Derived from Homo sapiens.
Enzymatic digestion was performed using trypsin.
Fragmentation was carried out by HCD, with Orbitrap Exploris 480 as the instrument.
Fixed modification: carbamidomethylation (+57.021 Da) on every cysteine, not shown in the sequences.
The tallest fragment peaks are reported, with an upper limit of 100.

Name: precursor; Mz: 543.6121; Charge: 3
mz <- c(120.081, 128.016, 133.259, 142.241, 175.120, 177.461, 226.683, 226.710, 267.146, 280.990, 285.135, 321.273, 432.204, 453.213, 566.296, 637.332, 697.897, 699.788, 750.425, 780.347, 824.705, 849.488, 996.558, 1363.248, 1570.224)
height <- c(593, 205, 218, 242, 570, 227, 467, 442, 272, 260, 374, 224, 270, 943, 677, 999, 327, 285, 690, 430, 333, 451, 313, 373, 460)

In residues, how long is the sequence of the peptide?
Residue count: 13.

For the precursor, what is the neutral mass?
In daltons, 1627.814, from (m/z − 1.00728) × 3.

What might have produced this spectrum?
SNFFHFVLALYDR
Confidence: confident, 99%

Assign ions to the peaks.
637.332 y5, 453.213 y3, 750.425 y6, 566.296 y4, 120.081 imm(F), 175.120 y1, 849.488 y7, 780.347 b6, 285.135 FH internal, 996.558 y8, 432.204 FFH internal

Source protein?
Transcription factor COE2 (EBF2, Q9HAK2), residues 64 to 76 (shared; other genes: 2).

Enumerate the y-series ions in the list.
y1, y3, y4, y5, y6, y7 and y8.

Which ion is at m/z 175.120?
m/z 175.120 is labelled y1, which refers to the last residue (R), charge 1+.

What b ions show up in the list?
b6.